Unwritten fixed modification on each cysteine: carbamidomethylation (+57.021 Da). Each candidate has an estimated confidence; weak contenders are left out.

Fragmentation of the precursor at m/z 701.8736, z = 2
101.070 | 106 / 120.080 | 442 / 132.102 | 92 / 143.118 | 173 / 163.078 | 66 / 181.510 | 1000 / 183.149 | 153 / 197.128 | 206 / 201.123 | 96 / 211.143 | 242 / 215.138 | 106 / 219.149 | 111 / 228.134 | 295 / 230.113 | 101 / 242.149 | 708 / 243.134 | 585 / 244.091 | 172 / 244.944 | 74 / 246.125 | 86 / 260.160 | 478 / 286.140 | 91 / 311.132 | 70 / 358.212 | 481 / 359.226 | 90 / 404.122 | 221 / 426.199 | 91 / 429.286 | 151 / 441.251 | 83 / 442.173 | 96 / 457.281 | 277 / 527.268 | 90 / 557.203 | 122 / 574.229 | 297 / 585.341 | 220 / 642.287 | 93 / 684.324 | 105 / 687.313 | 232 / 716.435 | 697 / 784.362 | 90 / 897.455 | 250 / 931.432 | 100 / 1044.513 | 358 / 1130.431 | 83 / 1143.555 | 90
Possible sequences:
1. GIDQCIPLFVQL: 0.99
PTMs: only the fixed ones
Molecular formula: C64H103N15O18S
Mass error: +0.0 ppm
Explained intensity: 70%
Bond coverage: 8 of 11
From protein: Importin-8 (IPO8, O15397)
Organism: Homo sapiens
Observed mass: 1401.733 Da
Peptide ends: one end was not made by the enzyme
Order taken from the database: G1-D3, Q4-C5
Ions assigned: 242.15 y2-H2O, 716.44 y6, 243.13 y2-NH3, 358.21 PLF internal, 260.16 y2, 120.08 imm(F), 1044.51 b9, 574.23 b5, 228.13 VQ internal, 457.28 PLFV internal, 897.46 b8, 211.14 IP internal, 687.31 b6, 404.12 DQC internal, 585.34 PLFVQ internal, 143.12 a2, 244.09 DQ internal, 183.15 IP-CO internal, 557.20 b5-NH3, 101.07 imm(Q), 132.10 y1, 286.14 b3, 359.23 y3, 784.36 b7

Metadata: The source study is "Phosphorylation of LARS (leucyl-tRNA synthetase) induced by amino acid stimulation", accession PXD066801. The sample was sourced from Homo sapiens. Sample details: strain: HEK293T; material: cells; genotype: overexpression of FLAG-tagged LARS; extract: anti-FLAG affinity purification, in-gel digest of LARS band. Cleaved with trypsin. MS instrument: Orbitrap Eclipse.